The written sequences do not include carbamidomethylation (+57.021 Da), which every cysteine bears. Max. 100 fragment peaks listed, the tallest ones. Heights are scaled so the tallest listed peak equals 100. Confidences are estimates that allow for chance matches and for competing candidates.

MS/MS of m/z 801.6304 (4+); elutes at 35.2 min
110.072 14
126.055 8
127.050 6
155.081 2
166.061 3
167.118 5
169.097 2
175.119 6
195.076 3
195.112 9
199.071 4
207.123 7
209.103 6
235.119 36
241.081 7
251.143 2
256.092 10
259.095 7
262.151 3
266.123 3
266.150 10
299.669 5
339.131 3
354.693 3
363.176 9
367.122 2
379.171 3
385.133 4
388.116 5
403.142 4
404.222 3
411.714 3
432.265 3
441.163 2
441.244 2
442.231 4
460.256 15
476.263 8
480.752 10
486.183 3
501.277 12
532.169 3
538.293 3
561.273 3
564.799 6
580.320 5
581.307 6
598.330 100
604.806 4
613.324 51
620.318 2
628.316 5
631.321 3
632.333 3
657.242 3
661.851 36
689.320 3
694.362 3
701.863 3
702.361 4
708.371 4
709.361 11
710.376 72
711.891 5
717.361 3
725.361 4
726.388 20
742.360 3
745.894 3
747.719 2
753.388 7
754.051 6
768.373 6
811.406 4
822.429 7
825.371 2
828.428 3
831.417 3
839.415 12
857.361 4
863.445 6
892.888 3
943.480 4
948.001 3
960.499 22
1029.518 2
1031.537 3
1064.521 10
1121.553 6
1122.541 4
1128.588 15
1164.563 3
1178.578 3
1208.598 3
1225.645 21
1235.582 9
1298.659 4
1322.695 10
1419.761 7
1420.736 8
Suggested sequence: GSEEM[Oxidation]GGGPGAPHEGPLHAPPPPAPHQPPAASR (confidence 99%)
Modified residues: oxidation on M5
Elemental formula: C138H207N43O44S
Error: -2.4 ppm
Share of listed intensity explained: 76%
From protein: Tumor necrosis factor ligand superfamily member 11 (TNFSF11, O14788)
Taxon: Homo sapiens
Precursor neutral mass: 3202.492 Da
Ion assignments: 110.07 (imm. H) | 127.05 (b2-H2O) | 155.08 (int GP) | 167.12 (int PP-CO) | 169.10 (int AP) | 175.12 (y1) | 195.11 (int PP) | 207.12 (int PH-CO) | 209.10 (int HA) | 235.12 (int PH) | 251.14 (y5++) | 256.09 (b3-H2O) | 262.15 (y2) | 266.12 (int HQ) | 266.15 (int APP) | 299.67 (y6++) | 354.69 (y7-H2O++) | 363.18 (int PHQ) | 385.13 (b4-H2O) | 403.14 (b4) | 404.22 (y4) | 460.26 (int PPPPA) | 480.75 (y9++) | 486.18 (b5-CH4SO) | 501.28 (y5) | 532.17 (b5-H2O) | 564.80 (y11++) | 580.32 (y6-H2O) | 581.31 (y6-NH3) | 598.33 (y6) | 604.81 (y12-NH3++) | 613.32 (y12++) | 628.32 (int PPAPHQ) | 631.32 (int PHEGPL) | 632.33 (y19+++) | 657.24 (b8-CH4SO) | 661.85 (y13++) | 701.86 (y14-NH3++) | 702.36 (y14-NH3++ M+1) | 708.37 (y7-H2O) | 709.36 (y7-NH3) | 710.38 (y14++) | 726.39 (y7) | 745.89 (y15++) | 753.39 (y22+++) | 828.43 (y25+++) | 857.36 (b18++) | 863.45 (y8) | 892.89 (b19++) | 943.48 (y9-NH3) | 948.00 (y19++) | 960.50 (y9) | 1031.54 (y10) | 1128.59 (y11) | 1225.65 (y12) | 1322.70 (y13)

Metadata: The sample was prepared from Homo sapiens. Cleavage enzyme: trypsin. The fragments were produced by HCD.